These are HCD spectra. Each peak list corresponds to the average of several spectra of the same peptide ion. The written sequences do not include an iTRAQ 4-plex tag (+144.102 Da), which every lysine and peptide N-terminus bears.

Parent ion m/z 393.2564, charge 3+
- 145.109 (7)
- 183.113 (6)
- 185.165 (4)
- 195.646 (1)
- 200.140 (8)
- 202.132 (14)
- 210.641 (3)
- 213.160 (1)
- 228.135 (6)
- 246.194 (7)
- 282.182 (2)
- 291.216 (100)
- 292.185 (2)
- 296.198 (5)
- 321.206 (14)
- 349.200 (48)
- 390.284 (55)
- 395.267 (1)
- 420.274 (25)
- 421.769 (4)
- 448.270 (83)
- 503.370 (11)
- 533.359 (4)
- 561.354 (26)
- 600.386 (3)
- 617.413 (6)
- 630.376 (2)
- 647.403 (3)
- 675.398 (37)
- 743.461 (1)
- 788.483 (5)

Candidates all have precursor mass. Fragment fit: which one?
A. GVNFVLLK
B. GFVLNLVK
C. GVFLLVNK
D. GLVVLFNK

B (GFVLNLVK). Count of matched b and y ions: 2 for A, 11 for B, 5 for C and 2 for D.

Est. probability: 0.99
Peak labels:
  145.109 tag ion
  185.165 int. VL-CO
  195.646 y2^2
  200.140 int. LN-CO
  202.132 b1
  213.160 int. VL
  228.135 int. LN
  291.216 y1
  321.206 a2
  349.200 b2
  390.284 y2
  420.274 a3
  448.270 b3
  503.370 y3
  533.359 a4
  561.354 b4
  600.386 y4-NH3
  617.413 y4
  647.403 a5
  675.398 b5
  788.483 b6